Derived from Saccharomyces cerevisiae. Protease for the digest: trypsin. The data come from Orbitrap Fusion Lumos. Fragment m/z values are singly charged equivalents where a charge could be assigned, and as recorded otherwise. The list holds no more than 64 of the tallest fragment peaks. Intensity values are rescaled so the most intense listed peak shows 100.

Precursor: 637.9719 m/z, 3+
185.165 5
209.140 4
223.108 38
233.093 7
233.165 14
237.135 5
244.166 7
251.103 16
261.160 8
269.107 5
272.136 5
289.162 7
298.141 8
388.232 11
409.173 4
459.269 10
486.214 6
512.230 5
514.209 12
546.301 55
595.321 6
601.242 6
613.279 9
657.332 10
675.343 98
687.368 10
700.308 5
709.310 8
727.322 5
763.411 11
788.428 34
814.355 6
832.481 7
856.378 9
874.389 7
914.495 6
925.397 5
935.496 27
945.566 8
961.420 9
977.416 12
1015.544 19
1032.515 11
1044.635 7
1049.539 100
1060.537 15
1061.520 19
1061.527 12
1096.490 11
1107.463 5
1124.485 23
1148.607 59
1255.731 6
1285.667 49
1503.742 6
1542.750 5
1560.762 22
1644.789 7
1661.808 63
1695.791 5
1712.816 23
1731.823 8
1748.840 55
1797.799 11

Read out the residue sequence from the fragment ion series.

The precursor's neutral mass is 1910.894 Da, given m/z 637.9719 and charge 3+.

y fragments, read from the C-terminus, starting with one water and one proton (19.018):
y2 289.162: +270.144 = a gap that fits N + R (order open)
y3 388.232: +99.070 = V
y4 459.269: +71.037 = A
y5 546.301: +87.032 = S
y6 675.343: +129.042 = E
y7 788.428: +113.085 = L/I
y8 935.496: +147.068 = F
y9 1049.539: +114.043 = N
y10 1148.607: +99.068 = V
y11 1285.667: +137.060 = H
y13 1503.742: +218.075 = a gap that fits A + M(+15.99), or M + S (order open)
y14 1560.762: +57.020 = G
y15 1661.808: +101.046 = T
y16 1748.840: +87.032 = S
Delta (MH+ - last y): 163.06 = Y

b ladder from the N-terminus, baseline proton = 1.007:
b2 251.103: +250.096 = a gap that fits C + F, or S + Y (order open)
b4 409.173: +158.070 = a gap that fits A + S, or G + T (order open)
b 977.416: +568.243 = residues not identified by this step
b 1124.485: +147.069 = F

The steps fix YSTG[gap 218.075]HVNFLESAV[gap 270.144], where a mass stands for residues that they leave open. I and L are not distinguished.

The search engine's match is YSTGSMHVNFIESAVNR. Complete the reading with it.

SM weighs 218.073, for the gap of 218.075.
NR weighs 270.144, for the gap of 270.144.
Calculated mass 1910.894 Da; observed 1910.894 Da.

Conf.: almost certain, 99%
Explained peaks: 1049.539: y9; 675.343: y6; 1661.808: y15; 1148.607: y10; 1748.840: y16; 546.301: y5; 1285.667: y11; 223.108: a2; 788.428: y7; 935.496: y8; 1124.485: b10; 1560.762: y14; 251.103: b2; 233.165: int(FI-CO); 977.416: b9; 388.232: y3; 1096.490: a10; 1032.515: y9-NH3; 459.269: y4; 657.332: y6-H2O; 261.160: int(FI); 1731.823: y16-NH3; 289.162: y2; 1644.789: y15-NH3; 233.093: b2-H2O; 1503.742: y13; 272.136: y2-NH3; 237.135: int(HV); 1542.750: y14-H2O; 269.107: int(MH); 727.322: b13 2+; 1107.463: b10-NH3; 209.140: int(HV-CO); 409.173: b4